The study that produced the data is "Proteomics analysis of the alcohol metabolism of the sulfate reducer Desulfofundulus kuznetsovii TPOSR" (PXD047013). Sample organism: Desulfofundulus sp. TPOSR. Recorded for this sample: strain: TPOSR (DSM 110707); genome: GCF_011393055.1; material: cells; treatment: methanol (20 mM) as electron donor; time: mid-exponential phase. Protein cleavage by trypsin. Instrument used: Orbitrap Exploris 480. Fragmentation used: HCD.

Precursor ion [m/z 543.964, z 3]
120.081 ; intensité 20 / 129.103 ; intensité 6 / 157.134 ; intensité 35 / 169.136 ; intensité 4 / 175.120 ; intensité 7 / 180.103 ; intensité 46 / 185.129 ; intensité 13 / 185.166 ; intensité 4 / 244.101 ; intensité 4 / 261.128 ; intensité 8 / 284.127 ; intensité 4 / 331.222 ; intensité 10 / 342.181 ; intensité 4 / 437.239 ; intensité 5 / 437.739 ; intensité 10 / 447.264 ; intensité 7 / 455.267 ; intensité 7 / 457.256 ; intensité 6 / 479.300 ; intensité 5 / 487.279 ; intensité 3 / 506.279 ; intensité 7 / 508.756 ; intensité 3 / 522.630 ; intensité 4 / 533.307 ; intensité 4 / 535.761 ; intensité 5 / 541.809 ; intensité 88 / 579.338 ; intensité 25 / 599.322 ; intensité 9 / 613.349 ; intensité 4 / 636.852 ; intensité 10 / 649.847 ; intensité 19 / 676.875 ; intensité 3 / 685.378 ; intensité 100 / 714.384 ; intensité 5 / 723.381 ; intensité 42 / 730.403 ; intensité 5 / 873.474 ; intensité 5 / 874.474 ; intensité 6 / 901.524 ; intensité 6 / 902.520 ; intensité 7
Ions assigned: 175.120 = y1 | 261.128 = b2 | 284.127 = int PDA | 457.256 = y12³⁺ | 479.300 = y8²⁺ | 522.630 = precursor-CH4SO³⁺ | 579.338 = y10²⁺ | 613.349 = y5-NH3 | 636.852 = y11²⁺ | 685.378 = y12²⁺
Best hit: LM[Oxidation]PDAEITIIERGR (0.90)
Calculated mass: 1628.8556 Da; Share of listed intensity explained: 30%; Cleavages seen: 5 of 13; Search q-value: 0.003; From protein: NADPH-dependent 2,4-dienoyl-CoA reductase, sulfur reductase (SAMN02745219_01747, A0A1M6GIJ0); Location: 23-36